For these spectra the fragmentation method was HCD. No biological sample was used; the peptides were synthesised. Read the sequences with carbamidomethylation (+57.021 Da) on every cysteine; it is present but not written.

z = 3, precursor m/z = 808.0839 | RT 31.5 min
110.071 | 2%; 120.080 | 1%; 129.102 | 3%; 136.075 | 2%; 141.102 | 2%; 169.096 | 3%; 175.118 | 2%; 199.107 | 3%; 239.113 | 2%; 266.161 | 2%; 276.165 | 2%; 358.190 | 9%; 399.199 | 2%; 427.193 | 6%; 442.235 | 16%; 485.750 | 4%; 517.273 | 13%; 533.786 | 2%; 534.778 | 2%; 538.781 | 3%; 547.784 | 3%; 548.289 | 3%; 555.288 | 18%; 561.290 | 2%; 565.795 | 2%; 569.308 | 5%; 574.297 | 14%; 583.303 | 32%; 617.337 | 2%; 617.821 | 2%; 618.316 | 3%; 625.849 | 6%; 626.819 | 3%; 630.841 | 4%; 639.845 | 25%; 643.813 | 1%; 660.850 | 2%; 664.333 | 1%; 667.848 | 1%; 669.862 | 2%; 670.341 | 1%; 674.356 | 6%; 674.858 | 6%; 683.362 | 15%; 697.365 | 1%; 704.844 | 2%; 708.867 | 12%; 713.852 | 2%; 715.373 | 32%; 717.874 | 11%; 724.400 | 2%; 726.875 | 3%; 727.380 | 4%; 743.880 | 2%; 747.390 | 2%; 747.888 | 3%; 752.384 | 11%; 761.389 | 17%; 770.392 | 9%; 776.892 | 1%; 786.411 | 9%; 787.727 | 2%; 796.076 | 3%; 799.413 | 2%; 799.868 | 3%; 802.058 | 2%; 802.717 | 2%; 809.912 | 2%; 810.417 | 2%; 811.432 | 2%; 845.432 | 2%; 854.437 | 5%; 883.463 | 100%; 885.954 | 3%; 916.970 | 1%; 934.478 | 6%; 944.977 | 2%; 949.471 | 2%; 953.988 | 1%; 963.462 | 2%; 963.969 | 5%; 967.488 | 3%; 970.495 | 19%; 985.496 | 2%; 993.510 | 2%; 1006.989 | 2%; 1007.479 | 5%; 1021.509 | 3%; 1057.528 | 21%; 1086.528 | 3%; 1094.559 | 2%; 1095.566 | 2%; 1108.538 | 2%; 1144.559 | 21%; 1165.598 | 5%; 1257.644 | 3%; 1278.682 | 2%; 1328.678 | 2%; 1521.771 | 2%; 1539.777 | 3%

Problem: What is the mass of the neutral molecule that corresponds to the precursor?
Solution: The value is 2421.230 Da, the product of (m/z − 1.00728) and 3.

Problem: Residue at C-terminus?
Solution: That is arginine (R).

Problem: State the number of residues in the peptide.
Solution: A total of 24 residues.

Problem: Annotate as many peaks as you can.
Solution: 175.118 [y1 +R], 276.165 [y2 +T], 517.273 [y5 +PGS], 618.316 [y6 +T], 715.373 [y7 +P], 358.190 [y7²⁺], 786.411 [y8 +A], 883.463 [y9 +P], 442.235 [y9²⁺], 970.495 [y10 +S], 485.750 [y10²⁺], 1057.528 [y11 +S], 1144.559 [y12 +S], 1257.644 [y13 +L], 1328.678 [y14 +A], 885.954 [y18²⁺], 934.478 [y19²⁺ +P], 427.193 [b4], 555.288 [b5 +K], 993.510 [b9], 1094.559 [b10 +T], 547.784 [b10²⁺], 1165.598 [b11 +A], 583.303 [b11²⁺], 1278.682 [b12 +L], 639.845 [b12²⁺], 683.362 [b13²⁺ +S], 726.875 [b14²⁺ +S], 1539.777 [b15 +S], 770.392 [b15²⁺], 854.437 [b17²⁺ +PA], 697.365 [y7-H2O], 538.781 [b10-H2O²⁺], 574.297 [b11-H2O²⁺], 630.841 [b12-H2O²⁺], 674.356 [b13-H2O²⁺], 717.874 [b14-H2O²⁺], 1521.771 [b15-H2O], 761.389 [b15-H2O²⁺], 809.912 [b16-H2O²⁺], 845.432 [b17-H2O²⁺], 944.977 [b19-NH3²⁺], 399.199 [a4], 141.102 [internal PA-CO], 169.096 [internal PA], 199.107 [internal PT], 239.113 [internal TH], 266.161 [internal HK], 110.071 [immonium H], 120.080 [immonium F], 548.289 [b10²⁺+i], 674.858 [b13-H2O²⁺+i], 727.380 [b14²⁺+i], 810.417 [b16-H2O²⁺+i], 1095.566 [b10+i]

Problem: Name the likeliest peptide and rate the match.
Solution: TSTHKPPPFTALSSSPAPTPGSTR, probability 99%

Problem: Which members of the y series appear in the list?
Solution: y1, y2, y5, y6, y7, y8, y9, y10, y11, y12, y13, y14, y18 and y19.

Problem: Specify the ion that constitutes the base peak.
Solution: The ion observed at m/z 883.463 is y9. It represents the last 9 residues (PAPTPGSTR), charge 1+.

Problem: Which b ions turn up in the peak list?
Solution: b4, b5, b9, b10, b11, b12, b13, b14, b15 and b17.